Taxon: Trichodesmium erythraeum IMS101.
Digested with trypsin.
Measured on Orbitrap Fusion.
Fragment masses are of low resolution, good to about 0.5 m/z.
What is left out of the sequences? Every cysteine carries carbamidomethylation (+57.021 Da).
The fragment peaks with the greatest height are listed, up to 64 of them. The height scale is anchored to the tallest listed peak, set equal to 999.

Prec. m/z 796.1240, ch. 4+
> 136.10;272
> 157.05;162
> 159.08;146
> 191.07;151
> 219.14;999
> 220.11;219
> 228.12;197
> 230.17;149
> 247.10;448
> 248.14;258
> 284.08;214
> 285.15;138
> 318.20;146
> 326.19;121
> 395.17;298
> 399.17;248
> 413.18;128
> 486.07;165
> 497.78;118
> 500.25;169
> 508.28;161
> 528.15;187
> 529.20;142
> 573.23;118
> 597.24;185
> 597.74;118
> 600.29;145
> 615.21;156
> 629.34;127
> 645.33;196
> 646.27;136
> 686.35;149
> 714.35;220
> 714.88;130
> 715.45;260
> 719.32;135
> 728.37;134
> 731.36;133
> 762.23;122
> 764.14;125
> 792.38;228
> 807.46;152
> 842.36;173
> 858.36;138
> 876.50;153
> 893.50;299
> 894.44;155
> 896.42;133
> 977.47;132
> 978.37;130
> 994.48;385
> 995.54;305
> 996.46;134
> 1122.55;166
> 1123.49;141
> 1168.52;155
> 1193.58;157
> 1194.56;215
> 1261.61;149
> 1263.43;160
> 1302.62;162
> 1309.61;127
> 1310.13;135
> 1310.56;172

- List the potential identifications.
  VFACSPWDESFKNEGAYAQTTFHIFTK, probability 0.99

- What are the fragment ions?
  {"136.10": "imm. Y", "159.08": "imm. W", "219.14": "a2", "247.10": "b2", "248.14": "y2", "318.20": "b3", "395.17": "y3", "497.78": "y8++", "508.28": "y4", "597.24": "y10++", "645.33": "y5", "714.35": "y12++", "792.38": "y6", "807.46": "y14++", "893.50": "y7", "894.44": "y7 iso1", "977.47": "y8-NH3", "994.48": "y8", "995.54": "y8 iso1", "1122.55": "y9", "1123.49": "y9 iso1", "1193.58": "y10", "1309.61": "y22++"}

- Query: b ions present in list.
  b2 and b3.

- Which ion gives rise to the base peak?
  m/z 219.14: a2, the first 2 residues (VF), charge 1+, minus CO.

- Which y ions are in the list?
  y2, y3, y4, y5, y6, y7, y8, y9, y10, y12, y14 and y22.

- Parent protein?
  FHA domain containing protein (Tery_4670, Q10VT6), residues 148 to 174.